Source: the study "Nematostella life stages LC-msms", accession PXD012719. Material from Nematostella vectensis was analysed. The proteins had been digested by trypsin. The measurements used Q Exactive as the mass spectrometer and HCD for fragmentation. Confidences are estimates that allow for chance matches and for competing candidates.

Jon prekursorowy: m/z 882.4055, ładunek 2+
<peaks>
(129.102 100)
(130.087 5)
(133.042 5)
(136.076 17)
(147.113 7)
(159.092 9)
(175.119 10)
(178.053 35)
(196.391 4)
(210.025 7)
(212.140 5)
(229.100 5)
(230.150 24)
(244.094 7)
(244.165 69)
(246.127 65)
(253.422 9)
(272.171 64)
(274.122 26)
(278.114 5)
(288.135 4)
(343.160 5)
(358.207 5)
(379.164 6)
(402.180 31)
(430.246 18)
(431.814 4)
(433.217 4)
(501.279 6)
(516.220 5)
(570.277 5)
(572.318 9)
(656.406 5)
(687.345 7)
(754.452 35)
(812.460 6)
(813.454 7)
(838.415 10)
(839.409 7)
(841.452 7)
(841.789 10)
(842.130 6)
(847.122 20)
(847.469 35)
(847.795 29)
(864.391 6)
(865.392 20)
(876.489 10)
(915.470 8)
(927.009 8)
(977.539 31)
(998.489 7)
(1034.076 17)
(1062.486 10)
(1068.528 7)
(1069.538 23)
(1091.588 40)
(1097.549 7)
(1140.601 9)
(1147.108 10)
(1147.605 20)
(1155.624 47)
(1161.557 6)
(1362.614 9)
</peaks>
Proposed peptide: C(cam)LQNSVM(ox)DIDAAWPK
Confidence: secure
PTMs: carbamidomethylation on C1 and oxidation on M7
Formula: C75H118N20O25S2
Mass error: -3.1 ppm
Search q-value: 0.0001
Protein: Uncharacterized protein (NEMVEDRAFT_v1g247512, A7SUN8)
Position in protein: 192-206
Species: Nematostella vectensis
Observed mass: 1762.796 Da
Order not fixed by the main ion series: C1-L2, M7-I9
Peak labels:
y1-H2O	129.102
y2	244.165
a2	246.127
b3	402.180
b2	274.122
y3	430.246
y9	1062.486
Imm-W	159.092
y5	572.318
y1	147.113
y9-CH4SO	998.489
y6	687.345
y10	1161.557
y4	501.279
a1	133.042
y1-NH3	130.087
b4	516.220